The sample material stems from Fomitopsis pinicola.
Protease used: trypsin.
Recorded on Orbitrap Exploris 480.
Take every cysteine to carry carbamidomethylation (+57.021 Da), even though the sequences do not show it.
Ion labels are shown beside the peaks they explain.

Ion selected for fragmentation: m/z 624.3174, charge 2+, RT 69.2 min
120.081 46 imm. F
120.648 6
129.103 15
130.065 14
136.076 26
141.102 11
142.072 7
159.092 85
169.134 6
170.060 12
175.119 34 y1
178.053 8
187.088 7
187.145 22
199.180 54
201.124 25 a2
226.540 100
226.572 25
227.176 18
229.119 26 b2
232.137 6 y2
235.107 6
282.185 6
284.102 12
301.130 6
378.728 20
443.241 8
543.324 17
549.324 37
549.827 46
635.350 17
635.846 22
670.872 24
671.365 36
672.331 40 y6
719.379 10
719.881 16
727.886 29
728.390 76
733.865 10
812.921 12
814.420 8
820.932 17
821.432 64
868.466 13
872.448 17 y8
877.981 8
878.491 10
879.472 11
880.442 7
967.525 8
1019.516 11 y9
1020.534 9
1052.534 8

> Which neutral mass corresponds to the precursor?
Take the m/z, subtract 1.00728, multiply what remains by 2, and you get 1246.620 Da.

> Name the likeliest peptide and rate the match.
VEFSLPDVEGR, probability 0.99

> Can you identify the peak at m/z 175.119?
The peak at m/z 175.119 belongs to y1, i.e. the last residue (R), charge 1+.

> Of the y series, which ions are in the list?
y1, y2, y6, y8 and y9.

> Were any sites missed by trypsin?
No site was missed.